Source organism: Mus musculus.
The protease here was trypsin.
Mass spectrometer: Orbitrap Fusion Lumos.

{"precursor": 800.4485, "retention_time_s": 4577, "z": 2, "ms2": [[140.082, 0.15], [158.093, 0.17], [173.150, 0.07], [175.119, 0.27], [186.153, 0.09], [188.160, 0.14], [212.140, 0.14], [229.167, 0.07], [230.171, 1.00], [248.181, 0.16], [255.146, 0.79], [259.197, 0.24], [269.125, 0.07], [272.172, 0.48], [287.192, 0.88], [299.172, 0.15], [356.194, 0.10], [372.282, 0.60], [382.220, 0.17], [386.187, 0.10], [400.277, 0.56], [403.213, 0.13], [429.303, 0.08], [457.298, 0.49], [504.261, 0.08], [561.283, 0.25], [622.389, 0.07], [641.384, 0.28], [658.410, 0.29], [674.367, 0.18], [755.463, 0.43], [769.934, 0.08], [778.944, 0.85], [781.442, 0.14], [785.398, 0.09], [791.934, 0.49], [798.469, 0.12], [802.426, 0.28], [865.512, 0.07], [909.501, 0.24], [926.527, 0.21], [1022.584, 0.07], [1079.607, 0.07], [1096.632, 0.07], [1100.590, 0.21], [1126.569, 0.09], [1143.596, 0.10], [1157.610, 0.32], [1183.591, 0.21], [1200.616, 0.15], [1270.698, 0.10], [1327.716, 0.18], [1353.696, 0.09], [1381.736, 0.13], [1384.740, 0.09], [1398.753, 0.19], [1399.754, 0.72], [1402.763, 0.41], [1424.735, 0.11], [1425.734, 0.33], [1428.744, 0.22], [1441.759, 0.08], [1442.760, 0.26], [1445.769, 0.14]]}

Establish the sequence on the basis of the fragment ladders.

Given a precursor m/z of 800.4485 and a charge of 2+, the neutral mass equals 1598.882 Da.

y fragments, read from the C-terminus, starting with one water and one proton (19.018):
y1 175.119: +156.101 = R
y2 272.172: +97.053 = P
y3 403.213: +131.041 = M
y4 504.261: +101.048 = T
y5 561.283: +57.022 = G
y6 674.367: +113.084 = L/I
y7 802.426: +128.059 = Q
y 1143.596: +341.170 = a stretch of undetermined residues
y 1200.616: +57.020 = G
Gap between the last y ion and the whole peptide (MH+): 399.27 = perhaps A + V, or G + L/I, after taking off the terminal +229.16 (order unknown)

b ladder, read from the N-terminal end, beginning with a proton (1.007):
b1 287.192: +286.185 = G with the terminal +229.16
b2 400.277: +113.085 = L/I
b3 457.298: +57.021 = G
b5 641.384: +184.086 = perhaps P + S (order unknown)
b6 798.469: +157.085 = R(+0.98)
b7 926.527: +128.058 = Q
b9 1096.632: +170.105 = perhaps A + V, or G + L/I (order unknown)

So far the sequence reads [TMT6plex]-GLG<184.086>R[Deamidated]QLGTMPR, with masses in place of the unread parts. Read L as L or I.

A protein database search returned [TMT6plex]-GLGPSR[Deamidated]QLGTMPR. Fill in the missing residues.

- PS: calculated 184.085, observed 184.086
The whole peptide comes to 1598.877 Da, against 1598.882 measured.

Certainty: fairly confident, 90%
Assignments: 230.171 [whole tag], 287.192 [b1], 255.146 [y2-NH3], 372.282 [a2], 400.277 [b2], 791.934 [prec-NH3++], 457.298 [b3], 272.172 [y2], 641.384 [b5], 802.426 [y7], 175.119 [y1], 561.283 [y5], 259.197 [a1], 909.501 [b7-NH3], 926.527 [b7], 1183.591 [y11-NH3], 674.367 [y6], 158.093 [y1-NH3], 299.172 [QLG internal], 1200.616 [y11], 781.442 [b6-NH3], 403.213 [y3], 798.469 [b6], 1143.596 [y10], 386.187 [y3-NH3], 785.398 [y7-NH3], 1126.569 [y10-NH3], 504.261 [y4], 429.303 [a3], 1079.607 [b9-NH3], 1096.632 [b9], 1022.584 [b8-NH3]